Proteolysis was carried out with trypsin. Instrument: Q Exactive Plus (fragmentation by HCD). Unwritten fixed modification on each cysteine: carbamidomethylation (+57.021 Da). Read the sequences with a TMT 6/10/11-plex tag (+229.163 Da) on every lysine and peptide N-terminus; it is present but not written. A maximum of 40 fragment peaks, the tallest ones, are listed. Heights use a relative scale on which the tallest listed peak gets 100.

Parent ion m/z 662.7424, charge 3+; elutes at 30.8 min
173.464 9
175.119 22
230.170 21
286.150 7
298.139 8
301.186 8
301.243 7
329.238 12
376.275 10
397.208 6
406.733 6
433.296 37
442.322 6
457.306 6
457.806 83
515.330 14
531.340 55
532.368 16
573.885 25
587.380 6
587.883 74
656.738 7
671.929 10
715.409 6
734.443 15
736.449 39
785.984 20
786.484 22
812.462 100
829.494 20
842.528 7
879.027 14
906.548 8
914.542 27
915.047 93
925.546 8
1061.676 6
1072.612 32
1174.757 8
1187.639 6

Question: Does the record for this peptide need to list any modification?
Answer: Nope.

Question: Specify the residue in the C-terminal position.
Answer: Arginine, R.

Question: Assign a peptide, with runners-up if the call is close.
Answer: VLKDFIPAEVLQR (0.99)

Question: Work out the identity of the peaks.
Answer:
ion	m/z
y(1)+	175.119
tag ion	230.170
y(2)-NH3+	286.150
int(PAE)	298.139
a(1)+	301.243
b(1)+	329.238
int(PAEV)	397.208
y(7)++	406.733
b(2)+	442.322
b(4)++	457.806
y(4)+	515.330
b(5)++	531.340
b(6)++	587.883
precursor-H2O+++	656.738
b(8)++	671.929
y(6)+	715.409
b(9)++	736.449
b(10)++	785.984
b(10)++ iso1	786.484
y(7)+	812.462
y(12)++	829.494
b(11)++	842.528
b(12)++	906.548
y(8)+	925.546
b(5)+	1061.676
y(9)+	1072.612
b(6)+	1174.757
y(10)+	1187.639

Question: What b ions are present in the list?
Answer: b1, b2, b4, b5, b6, b8, b9, b10, b11 and b12.

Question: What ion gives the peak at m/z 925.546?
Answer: That's y(8)+ at m/z 925.546, in other words the last 8 residues (IPAEVLQR), charge 1+.

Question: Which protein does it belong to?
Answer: Ubiquitin-like domain-containing protein (CTHT_0006060, G0RYB1, Chaetomium thermophilum), residues 137 to 149.